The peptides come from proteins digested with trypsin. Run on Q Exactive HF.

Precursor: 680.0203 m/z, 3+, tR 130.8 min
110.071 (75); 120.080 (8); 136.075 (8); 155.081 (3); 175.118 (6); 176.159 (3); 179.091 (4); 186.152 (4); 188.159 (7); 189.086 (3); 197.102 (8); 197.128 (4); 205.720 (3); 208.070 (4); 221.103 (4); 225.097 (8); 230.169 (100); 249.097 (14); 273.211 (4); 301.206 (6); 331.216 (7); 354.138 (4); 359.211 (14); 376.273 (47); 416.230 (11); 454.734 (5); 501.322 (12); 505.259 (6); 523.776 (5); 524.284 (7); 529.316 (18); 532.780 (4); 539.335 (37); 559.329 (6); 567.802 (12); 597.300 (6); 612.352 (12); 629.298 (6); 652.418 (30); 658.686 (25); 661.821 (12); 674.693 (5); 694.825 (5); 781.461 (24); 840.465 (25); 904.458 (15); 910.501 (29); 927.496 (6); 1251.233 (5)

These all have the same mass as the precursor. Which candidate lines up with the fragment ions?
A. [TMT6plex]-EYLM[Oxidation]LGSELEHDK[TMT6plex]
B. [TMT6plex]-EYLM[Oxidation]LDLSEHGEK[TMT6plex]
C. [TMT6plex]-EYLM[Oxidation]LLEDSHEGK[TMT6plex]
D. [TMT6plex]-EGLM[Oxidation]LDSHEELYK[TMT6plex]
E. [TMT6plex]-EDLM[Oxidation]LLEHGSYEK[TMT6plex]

D = [TMT6plex]-EGLM[Oxidation]LDSHEELYK[TMT6plex].

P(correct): 0.99
Peak identities: H immonium (110.07); Y immonium (136.08); internal-SH-CO (197.10); internal-SH (225.10); tag ion (230.17); a1 (331.22); internal-SHE (354.14); b1 (359.21); y1 (376.27); b2 (416.23); a3 (501.32); y6^2 (524.28); b3 (529.32); y2 (539.34); y7^2 (567.80); b4-CH4SO (612.35); b9^2 (629.30); y3 (652.42); prec-CH4SO^3 (658.69); y4 (781.46); b6-CH4SO (840.47); b6 (904.46); y5 (910.50); b7-CH4SO (927.50)